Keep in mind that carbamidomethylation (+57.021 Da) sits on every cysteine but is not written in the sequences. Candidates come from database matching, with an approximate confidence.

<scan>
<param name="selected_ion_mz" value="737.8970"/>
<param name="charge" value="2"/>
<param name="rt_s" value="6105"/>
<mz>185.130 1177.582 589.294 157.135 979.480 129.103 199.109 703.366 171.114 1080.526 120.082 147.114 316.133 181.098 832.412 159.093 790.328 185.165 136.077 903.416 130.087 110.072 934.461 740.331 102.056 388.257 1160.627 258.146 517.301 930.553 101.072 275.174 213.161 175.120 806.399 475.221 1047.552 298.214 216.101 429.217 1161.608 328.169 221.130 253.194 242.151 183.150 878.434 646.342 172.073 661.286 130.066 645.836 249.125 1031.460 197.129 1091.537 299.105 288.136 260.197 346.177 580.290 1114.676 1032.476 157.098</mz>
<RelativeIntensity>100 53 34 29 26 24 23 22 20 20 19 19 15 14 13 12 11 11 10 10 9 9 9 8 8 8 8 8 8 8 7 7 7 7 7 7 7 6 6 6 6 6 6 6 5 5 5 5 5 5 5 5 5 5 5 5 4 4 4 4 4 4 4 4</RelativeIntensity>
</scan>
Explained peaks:
| m/z | ion |
|---|---|
| 101.07 | imm Q |
| 102.06 | imm E |
| 120.08 | imm F |
| 129.10 | y1-H2O |
| 130.09 | y1-NH3 |
| 147.11 | y1 |
| 157.14 | a2 |
| 171.11 | int(PT-CO) |
| 181.10 | int(PT-H2O) |
| 185.13 | b2 |
| 199.11 | int(PT) |
| 221.13 | int(TF-CO) |
| 242.15 | int(LQ) |
| 249.13 | int(TF) |
| 258.15 | y2-NH3 |
| 275.17 | y2 |
| 298.21 | b3 |
| 328.17 | int(PTF-H2O) |
| 346.18 | int(PTF) |
| 388.26 | y3 |
| 475.22 | int(PTFE) |
| 517.30 | y4 |
| 580.29 | y10-H2O(2+) |
| 589.29 | y10(2+) |
| 645.84 | y11(2+) |
| 646.34 | y5 |
| 661.29 | int(PTFEGE) |
| 703.37 | y6 |
| 832.41 | y7 |
| 979.48 | y8 |
| 1080.53 | y9 |
| 1177.58 | y10 |
Assignment: IALPTFEGEELQK, 99%
Molecular formula: C67H107N15O22
Bond coverage: 11 of 12
Protein: Branched-chain-amino-acid aminotransferase (BAT21, A0A1D8PH42)
Position in protein: 130-142
Observed mass: 1473.779 Da
Order not shown by the fragments: I1-A2

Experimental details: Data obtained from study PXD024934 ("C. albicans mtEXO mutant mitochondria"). The sample was prepared from Candida albicans. Sample details: material: isolated mitochondria; extract: FASP trypsin digest. Digestion enzyme: trypsin. Note that the data were acquired on LTQ Orbitrap Elite with HCD fragmentation.